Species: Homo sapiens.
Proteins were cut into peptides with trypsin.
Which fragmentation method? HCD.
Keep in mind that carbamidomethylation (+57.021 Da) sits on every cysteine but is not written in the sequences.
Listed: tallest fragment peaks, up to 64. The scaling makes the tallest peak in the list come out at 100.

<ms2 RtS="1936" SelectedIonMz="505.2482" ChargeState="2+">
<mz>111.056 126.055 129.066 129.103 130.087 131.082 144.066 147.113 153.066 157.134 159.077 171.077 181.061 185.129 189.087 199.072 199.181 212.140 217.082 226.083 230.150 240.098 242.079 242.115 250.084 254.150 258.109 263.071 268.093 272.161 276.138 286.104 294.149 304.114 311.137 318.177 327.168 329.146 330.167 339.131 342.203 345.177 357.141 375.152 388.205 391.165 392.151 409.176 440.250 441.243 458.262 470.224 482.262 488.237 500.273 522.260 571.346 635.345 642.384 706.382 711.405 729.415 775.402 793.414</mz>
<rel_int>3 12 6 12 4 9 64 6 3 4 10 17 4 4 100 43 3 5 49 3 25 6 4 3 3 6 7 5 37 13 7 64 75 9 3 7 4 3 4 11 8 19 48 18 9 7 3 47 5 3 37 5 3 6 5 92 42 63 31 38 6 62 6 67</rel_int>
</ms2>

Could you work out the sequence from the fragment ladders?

The precursor, m/z 505.2482 with charge state 2+, has neutral mass 1008.482 Da.

y series, C-terminal residue first, counted from water plus a proton (19.018):
y1 147.113: +128.095 = K
y2 294.149: +147.036 = M(+15.99)
y3 409.176: +115.027 = D
y4 522.260: +113.084 = L/I
y5 635.345: +113.085 = L/I
y6 706.382: +71.037 = A
y7 793.414: +87.032 = S
From the last y ion to the intact peptide (MH+): 216.08 = a gap consistent with D + T, or E + S

In the b series, reading runs from the N-terminus and begins at a proton (1.007):
b2 217.082: +216.075 = a gap consistent with D + T, or E + S
b3 304.114: +87.032 = S
b4 375.152: +71.038 = A
b5 488.237: +113.085 = L/I

Together the steps give [216.075 Da]SALLDM(ox)K, with each open stretch written as its mass. Any L could be I.

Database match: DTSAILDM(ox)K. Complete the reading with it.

216.075: DT, 216.075 by calculation
Its calculated mass is 1008.480 Da, and the precursor gives 1008.482.

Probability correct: 0.99
Labelled peaks: 189.087 -> a2; 522.260 -> y4; 294.149 -> y2; 793.414 -> y7; 286.104 -> b3-H2O; 635.345 -> y5; 729.415 -> y7-CH4SO; 217.082 -> b2; 357.141 -> b4-H2O; 409.176 -> y3; 199.072 -> b2-H2O; 571.346 -> y5-CH4SO; 706.382 -> y6; 458.262 -> y4-CH4SO; 642.384 -> y6-CH4SO; 230.150 -> y2-CH4SO; 345.177 -> y6-NH3++; 375.152 -> b4; 272.161 -> int SAI; 129.103 -> y1-H2O; 159.077 -> int SA; 304.114 -> b3; 388.205 -> y7-H2O++; 131.082 -> int SA-CO; 342.203 -> int ILD; 276.138 -> y2-H2O; 391.165 -> y3-H2O; 318.177 -> y5++; 147.113 -> y1; 775.402 -> y7-H2O; 254.150 -> int SAI-H2O; 488.237 -> b5; 263.071 -> int DM(ox); 470.224 -> b5-H2O; 185.129 -> int AI; 130.087 -> y1-NH3; 157.134 -> int AI-CO; 392.151 -> y3-NH3